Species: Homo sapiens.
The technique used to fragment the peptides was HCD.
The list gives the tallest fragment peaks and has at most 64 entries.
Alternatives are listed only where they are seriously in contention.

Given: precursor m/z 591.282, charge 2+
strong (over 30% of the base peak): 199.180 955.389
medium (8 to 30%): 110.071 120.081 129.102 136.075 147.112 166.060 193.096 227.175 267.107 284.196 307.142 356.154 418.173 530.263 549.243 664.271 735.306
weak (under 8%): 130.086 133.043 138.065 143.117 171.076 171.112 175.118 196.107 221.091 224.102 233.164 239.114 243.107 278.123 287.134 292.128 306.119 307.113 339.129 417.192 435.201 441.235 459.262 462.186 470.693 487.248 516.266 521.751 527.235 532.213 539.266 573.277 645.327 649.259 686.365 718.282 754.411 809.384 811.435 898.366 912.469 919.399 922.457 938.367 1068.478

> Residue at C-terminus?
K = lysine.

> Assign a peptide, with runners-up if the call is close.
- LLGYADNQC[Carbamidomethyl]K, secure

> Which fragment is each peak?
* 129.102 = y1-18
* 130.086 = y1-17
* 133.043 = imm. C(cam)
* 136.075 = imm. Y
* 143.117 = int(LG-28)
* 147.112 = y1
* 171.112 = int(LG)
* 193.096 = int(GY-28)
* 199.180 = a2
* 221.091 = int(GY)
* 227.175 = b2
* 243.107 = int(NQ)
* 284.196 = b3
* 292.128 = int(GYA)
* 307.142 = y2
* 417.192 = y3-18
* 418.173 = y3-17
* 435.201 = y3
* 532.213 = y4-17
* 549.243 = y4
* 664.271 = y5
* 718.282 = y6-17
* 735.306 = y6
* 898.366 = y7
* 938.367 = y8-17
* 955.389 = y8
* 1068.478 = y9

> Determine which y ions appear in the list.
y1, y2, y3, y4, y5, y6, y7, y8 and y9.

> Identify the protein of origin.
Glyoxalase domain-containing protein 4 (GLOD4, Q9HC38), residues 189 to 198.

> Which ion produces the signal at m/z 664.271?
m/z 664.271 corresponds to y5, i.e. the last 5 residues (DNQCK), charge 1+.

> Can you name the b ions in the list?
b2 and b3.